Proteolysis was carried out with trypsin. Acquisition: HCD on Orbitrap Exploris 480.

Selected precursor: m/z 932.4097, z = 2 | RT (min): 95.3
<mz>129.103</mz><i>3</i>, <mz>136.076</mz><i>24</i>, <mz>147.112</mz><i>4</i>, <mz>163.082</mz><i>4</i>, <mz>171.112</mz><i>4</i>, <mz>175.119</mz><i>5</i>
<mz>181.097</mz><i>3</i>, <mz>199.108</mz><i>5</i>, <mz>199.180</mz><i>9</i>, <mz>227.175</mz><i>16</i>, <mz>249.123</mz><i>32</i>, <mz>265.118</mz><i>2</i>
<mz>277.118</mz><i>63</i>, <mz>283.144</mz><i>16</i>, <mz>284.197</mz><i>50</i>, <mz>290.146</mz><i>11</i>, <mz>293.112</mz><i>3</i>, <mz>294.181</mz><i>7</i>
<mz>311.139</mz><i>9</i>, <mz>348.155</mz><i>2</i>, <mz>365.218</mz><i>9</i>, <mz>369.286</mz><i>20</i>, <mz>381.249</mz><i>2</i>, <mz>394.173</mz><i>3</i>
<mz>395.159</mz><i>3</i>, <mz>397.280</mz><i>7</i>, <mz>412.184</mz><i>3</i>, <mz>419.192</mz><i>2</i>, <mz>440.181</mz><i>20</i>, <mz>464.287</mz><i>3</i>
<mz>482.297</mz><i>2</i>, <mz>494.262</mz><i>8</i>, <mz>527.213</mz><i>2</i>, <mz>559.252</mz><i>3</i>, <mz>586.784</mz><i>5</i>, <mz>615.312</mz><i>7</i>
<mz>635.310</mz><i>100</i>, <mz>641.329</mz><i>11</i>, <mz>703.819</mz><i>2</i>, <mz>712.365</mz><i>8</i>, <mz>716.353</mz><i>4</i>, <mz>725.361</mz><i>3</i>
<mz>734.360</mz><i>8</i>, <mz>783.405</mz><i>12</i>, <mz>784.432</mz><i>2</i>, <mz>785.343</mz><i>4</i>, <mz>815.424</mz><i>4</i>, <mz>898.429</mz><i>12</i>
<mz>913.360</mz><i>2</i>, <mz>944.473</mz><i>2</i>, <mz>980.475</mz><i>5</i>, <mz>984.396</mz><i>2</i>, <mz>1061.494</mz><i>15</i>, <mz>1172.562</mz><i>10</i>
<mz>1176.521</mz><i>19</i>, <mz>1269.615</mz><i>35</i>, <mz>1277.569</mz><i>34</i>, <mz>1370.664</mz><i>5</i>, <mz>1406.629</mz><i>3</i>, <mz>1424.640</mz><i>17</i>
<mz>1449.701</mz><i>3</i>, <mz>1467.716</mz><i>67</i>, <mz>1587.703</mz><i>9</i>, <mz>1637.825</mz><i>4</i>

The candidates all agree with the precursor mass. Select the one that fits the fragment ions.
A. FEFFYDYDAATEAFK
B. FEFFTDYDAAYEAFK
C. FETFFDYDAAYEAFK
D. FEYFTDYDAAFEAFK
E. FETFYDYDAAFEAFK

Best fit: D

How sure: 99%
Assigned peaks: 147.11 y1, 294.18 y2, 365.22 y3, 494.26 y4, 641.33 y5, 712.37 y6, 783.41 y7, 898.43 y8, 1061.49 y9, 1176.52 y10, 1277.57 y11, 1424.64 y12, 1587.70 y13, 277.12 b2, 440.18 b3, 129.10 y1-H2O, 1406.63 y12-H2O, 703.82 y12-H2O 2+, 785.34 y13-H2O 2+, 249.12 a2, 412.18 a3, 265.12 internal-EY-CO, 283.14 internal-YF-CO, 293.11 internal-EY, 311.14 internal-YF, 348.16 internal-AFE, 419.19 internal-AAFE, 527.21 internal-YFTD, 136.08 imm. Y
Looks chimeric with: ILGLPTPPMEVTPLDDR, 2+, precursor 932.50. Ions: 175.12 y1, 227.18 b2, 284.20 b3, 290.15 y2, 397.28 b4, 615.31 y5, 716.35 y6, 815.42 y7, 944.47 y8, 1172.56 y10, 1269.62 y11, 1370.66 y12, 1467.72 y13, 1637.83 y15